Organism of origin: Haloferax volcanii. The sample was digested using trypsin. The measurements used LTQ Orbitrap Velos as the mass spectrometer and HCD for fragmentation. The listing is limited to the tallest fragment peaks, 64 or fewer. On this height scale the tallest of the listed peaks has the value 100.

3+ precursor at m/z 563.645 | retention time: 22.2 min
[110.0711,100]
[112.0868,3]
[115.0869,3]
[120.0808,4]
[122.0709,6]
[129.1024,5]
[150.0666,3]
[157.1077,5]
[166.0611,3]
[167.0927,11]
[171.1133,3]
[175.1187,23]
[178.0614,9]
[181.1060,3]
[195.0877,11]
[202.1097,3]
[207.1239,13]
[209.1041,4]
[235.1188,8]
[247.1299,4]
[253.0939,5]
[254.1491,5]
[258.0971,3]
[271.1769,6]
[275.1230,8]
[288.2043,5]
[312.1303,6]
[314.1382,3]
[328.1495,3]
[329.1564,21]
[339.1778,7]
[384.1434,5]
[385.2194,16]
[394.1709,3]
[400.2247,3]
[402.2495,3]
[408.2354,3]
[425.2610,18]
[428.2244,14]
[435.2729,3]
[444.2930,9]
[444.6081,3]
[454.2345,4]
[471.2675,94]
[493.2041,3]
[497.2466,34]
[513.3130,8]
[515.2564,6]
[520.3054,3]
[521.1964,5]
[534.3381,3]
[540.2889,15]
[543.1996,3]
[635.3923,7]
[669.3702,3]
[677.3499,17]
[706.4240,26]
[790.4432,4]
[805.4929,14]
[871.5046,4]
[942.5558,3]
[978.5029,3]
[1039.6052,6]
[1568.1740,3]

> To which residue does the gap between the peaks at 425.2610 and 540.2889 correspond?
Spacing 115.0279 -> aspartate (D), residue mass 115.0269.

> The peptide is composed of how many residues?
14 residues long.

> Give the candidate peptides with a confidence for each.
RLDKPTSTIHDHLR
Confidence: 99%

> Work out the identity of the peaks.
110.07 immonium H | 112.09 immonium R-NH3 | 157.11 y1-H2O+ | 175.12 y1+ | 271.18 y2-NH3+ | 288.20 y2+ | 339.18 y5++ | 385.22 b3+ | 408.24 y3-NH3+ | 425.26 y3+ | 513.31 b4+ | 540.29 y4+ | 677.35 y5+ | 790.44 y6+ | 978.50 y8+

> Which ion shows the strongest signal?
m/z 110.0711 is identified as immonium H, representing the immonium ion of histidine.